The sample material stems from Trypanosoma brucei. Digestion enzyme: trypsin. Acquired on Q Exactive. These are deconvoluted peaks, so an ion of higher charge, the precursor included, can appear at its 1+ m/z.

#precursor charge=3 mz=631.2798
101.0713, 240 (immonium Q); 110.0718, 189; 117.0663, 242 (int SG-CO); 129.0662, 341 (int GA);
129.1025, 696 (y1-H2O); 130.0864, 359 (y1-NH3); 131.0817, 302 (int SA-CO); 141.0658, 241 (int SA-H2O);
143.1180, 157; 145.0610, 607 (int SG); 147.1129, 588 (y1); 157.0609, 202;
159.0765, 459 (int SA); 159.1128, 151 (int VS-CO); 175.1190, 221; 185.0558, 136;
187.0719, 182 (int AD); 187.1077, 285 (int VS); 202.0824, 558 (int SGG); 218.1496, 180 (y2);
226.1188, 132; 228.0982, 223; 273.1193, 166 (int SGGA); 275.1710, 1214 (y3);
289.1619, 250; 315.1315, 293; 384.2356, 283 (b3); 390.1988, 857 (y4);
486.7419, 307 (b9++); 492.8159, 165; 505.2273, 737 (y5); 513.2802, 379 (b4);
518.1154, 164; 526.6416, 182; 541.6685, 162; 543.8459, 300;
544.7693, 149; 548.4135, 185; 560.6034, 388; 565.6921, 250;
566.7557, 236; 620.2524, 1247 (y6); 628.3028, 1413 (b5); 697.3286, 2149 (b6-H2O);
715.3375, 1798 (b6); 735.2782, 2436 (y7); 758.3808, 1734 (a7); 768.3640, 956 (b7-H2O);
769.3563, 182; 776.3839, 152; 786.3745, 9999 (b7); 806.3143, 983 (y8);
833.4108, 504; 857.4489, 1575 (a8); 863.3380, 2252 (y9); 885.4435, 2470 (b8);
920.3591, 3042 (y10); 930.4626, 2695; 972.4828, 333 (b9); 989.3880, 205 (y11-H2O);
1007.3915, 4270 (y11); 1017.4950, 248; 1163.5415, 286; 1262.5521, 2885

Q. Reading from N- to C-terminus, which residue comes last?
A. K, lysine.

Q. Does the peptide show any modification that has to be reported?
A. The answer is no.

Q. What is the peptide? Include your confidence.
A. RQVEDSAVSGGADDDDGAK (prob. 0.99)

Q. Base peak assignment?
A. At m/z 786.3745 the ion is b7, which denotes the first 7 residues (RQVEDSA), charge 1+.